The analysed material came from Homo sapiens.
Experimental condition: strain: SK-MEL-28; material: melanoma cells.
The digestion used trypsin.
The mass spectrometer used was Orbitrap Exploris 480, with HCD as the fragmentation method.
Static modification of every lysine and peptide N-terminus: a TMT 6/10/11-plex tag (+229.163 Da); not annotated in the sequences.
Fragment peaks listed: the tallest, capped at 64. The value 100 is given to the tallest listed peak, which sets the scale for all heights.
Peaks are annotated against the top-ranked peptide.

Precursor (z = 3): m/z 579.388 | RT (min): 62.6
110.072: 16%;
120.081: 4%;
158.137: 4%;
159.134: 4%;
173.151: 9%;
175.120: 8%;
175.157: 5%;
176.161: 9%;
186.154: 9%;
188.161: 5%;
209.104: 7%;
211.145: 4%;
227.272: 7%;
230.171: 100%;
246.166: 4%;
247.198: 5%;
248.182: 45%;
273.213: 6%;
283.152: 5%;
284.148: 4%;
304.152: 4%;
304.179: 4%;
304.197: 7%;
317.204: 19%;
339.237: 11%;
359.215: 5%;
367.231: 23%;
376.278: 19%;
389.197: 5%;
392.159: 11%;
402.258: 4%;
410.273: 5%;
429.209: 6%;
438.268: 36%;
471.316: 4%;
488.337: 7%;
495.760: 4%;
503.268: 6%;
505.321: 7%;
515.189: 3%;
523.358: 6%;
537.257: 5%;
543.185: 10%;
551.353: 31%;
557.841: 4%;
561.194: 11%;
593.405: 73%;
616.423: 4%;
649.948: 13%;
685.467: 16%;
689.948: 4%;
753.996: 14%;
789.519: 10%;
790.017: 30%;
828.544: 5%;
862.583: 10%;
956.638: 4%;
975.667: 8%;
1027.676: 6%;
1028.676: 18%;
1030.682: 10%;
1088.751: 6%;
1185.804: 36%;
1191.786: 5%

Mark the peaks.
110.072,imm(H)
211.145,internal IP
230.171,cleaved tag
339.237,a1
367.231,b1
376.278,y1
410.273,a2
438.268,b2
488.337,y4++
505.321,y2
523.358,a3
551.353,b3
593.405,y6++
616.423,b7++
649.948,y7++
685.467,y8++
862.583,y3
975.667,y4
1088.751,y5
1185.804,y6

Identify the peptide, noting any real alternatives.
HAIPIIKEK
P(correct): 99%
Next best: -